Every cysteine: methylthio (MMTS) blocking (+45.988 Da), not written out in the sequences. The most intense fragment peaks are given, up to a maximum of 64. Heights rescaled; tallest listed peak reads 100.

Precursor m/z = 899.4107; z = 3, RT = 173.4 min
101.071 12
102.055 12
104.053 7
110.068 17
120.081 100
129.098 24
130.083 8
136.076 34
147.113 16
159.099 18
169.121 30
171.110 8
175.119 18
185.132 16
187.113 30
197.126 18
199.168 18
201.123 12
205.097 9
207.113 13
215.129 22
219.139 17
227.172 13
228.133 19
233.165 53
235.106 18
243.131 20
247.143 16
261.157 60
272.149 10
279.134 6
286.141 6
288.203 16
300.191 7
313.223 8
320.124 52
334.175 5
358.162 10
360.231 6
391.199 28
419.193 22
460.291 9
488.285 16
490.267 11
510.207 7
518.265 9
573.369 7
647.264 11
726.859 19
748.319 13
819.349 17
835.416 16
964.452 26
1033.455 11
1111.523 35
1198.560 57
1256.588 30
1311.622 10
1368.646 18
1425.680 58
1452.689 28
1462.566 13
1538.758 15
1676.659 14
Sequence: FGDVVFIEIDVDDAQDVATHCDVK (very strong)
PTMs: only the fixed ones
Molecular formula: C117H178N28O41S2
Calculated mass: 2695.2146 Da
Matched intensity: 27%
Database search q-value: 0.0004
From protein: Thioredoxin (TXN, P08629)
Residues whose order the peaks leave open: F1-G2, F6-Q15, D16-V17, C21-V23
Annotated peaks:
147.113 y1
510.207 y4
647.264 y5
748.319 y6
819.349 y7
1033.455 y9
205.097 b2
320.124 b3
419.193 b4
518.265 b5
391.199 a4
490.267 a5
286.141 int. DVA
358.162 int. EID
360.231 int. VFI
101.071 imm Q
102.055 imm E
120.081 imm F

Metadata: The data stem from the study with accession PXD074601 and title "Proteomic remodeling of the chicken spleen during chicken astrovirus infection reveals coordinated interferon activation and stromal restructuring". Material from Gallus gallus was analysed. Sample details: strain: specific-pathogen-free White Leghorn; material: spleen; time: 4 days post-infection. Digestion enzyme: trypsin. Instrument | Q Exactive.